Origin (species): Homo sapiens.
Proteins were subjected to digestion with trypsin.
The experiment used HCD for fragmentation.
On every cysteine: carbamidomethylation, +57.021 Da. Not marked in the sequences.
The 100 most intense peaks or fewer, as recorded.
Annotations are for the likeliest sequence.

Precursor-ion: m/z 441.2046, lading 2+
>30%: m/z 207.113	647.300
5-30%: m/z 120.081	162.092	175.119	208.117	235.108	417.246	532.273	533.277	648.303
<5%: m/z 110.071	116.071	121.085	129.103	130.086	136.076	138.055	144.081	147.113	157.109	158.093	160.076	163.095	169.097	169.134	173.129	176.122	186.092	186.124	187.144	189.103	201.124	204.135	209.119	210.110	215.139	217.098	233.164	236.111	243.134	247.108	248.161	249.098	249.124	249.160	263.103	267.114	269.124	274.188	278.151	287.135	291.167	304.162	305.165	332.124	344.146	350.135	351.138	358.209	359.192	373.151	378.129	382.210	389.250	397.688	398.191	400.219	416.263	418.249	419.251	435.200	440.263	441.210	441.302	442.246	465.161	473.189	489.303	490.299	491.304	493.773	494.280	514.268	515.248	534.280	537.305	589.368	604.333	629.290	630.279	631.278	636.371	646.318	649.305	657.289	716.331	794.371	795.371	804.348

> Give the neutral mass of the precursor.
880.395 Da, the result of (m/z minus 1.00728) times 2.

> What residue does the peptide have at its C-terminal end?
It is arginine (R).

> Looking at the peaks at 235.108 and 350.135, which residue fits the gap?
Spacing 115.027 -> aspartate (D), residue mass 115.027.

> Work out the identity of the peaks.
175.12: y1+
304.16: y2+
417.25: y3+
532.27: y4+
647.30: y5+
794.37: y6+
397.69: y6++
235.11: b2+
350.14: b3+
465.16: b4+
157.11: y1-H2O+
158.09: y1-NH3+
287.14: y2-NH3+
400.22: y3-NH3+
515.25: y4-NH3+
629.29: y5-H2O+
630.28: y5-NH3+
217.10: b2-H2O+
332.12: b3-H2O+
207.11: a2+
215.14: int(LQ[Deamidated]-CO)
243.13: int(LQ[Deamidated])
263.10: int(FD)
344.15: int(DDL)
378.13: int(FDD)
473.19: int(DDLQ[Deamidated])
120.08: imm F
121.09: imm F isotope
176.12: y1+ isotope
208.12: a2+ isotope
209.12: a2+ 2nd isotope
236.11: b2+ isotope
305.17: y2+ isotope
351.14: b3+ isotope
398.19: y6++ isotope
418.25: y3+ isotope
419.25: y3+ 2nd isotope
533.28: y4+ isotope
534.28: y4+ 2nd isotope
631.28: y5-NH3+ isotope
648.30: y5+ isotope
649.31: y5+ 2nd isotope
795.37: y6+ isotope

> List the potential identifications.
SFDDLQ[Deamidated]R
Confidence in the match: 0.99

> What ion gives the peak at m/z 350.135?
m/z 350.135 corresponds to b3+, i.e. the first 3 residues (SFD), charge 1+.